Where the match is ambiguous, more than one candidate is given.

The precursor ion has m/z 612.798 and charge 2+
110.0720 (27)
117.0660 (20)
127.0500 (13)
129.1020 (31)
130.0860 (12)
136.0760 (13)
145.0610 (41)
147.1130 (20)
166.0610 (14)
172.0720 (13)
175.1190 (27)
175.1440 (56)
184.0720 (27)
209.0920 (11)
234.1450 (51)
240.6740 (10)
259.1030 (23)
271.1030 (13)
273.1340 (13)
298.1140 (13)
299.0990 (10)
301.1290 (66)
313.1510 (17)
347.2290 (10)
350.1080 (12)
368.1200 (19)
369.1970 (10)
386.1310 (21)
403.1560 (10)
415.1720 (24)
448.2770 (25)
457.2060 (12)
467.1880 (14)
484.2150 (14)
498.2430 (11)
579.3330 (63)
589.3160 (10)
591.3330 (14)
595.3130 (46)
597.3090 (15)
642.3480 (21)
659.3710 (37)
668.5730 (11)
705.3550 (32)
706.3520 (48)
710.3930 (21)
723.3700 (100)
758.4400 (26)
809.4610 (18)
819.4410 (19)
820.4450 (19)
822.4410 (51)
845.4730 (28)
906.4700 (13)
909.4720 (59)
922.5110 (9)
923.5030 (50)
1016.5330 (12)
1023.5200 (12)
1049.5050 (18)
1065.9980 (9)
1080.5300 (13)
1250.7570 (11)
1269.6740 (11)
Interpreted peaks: 117.0660 -> a2, 127.0500 -> b2-H2O, 129.1020 -> y1-H2O, 130.0860 -> y1-NH3, 145.0610 -> b2, 147.1130 -> y1, 172.0720 -> internal-GN, 184.0720 -> b3-H2O, 234.1450 -> y2, 259.1030 -> internal-SGN, 298.1140 -> b4-H2O, 299.0990 -> b4-NH3, 347.2290 -> y3, 386.1310 -> b5-NH3, 403.1560 -> b5, 448.2770 -> y4, 484.2150 -> b6-H2O, 595.3130 -> y5, 659.3710 -> y6-CH4SO, 705.3550 -> y6-H2O, 723.3700 -> y6, 758.4400 -> y7-CH4SO, 822.4410 -> y7, 845.4730 -> y8-CH4SO, 909.4720 -> y8, 1016.5330 -> y10-CH4SO, 1023.5200 -> y9, 1080.5300 -> y10
Assignment: GSGNSVQM[Oxidation]TLSK (0.99)
Chemical formula: C48H85N15O20S
Share of listed intensity explained: 51%
Source protein: Lipoarabinomannan carrier protein LprG (lprG, P9WK45)
Stretches of unproven order: G1-S2

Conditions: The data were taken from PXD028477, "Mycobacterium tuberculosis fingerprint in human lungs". Species listed for the study: Homo sapiens and Mycobacterium tuberculosis H37Rv. EBC lyophilised; 35 µg protein in 5% SDS, TCEP/chloroacetamide, S-Trap trypsin digestion; nanoLC C18 50 cm, 60 min gradient, Q Exactive HF-X DDA top12 HCD; Mascot search against human and M. tuberculosis H37Rv. Sample conditions: material: exhaled breath condensate; extract: total protein, trypsin digest. Proteins were subjected to digestion with trypsin. Instrument used: Q Exactive HF-X.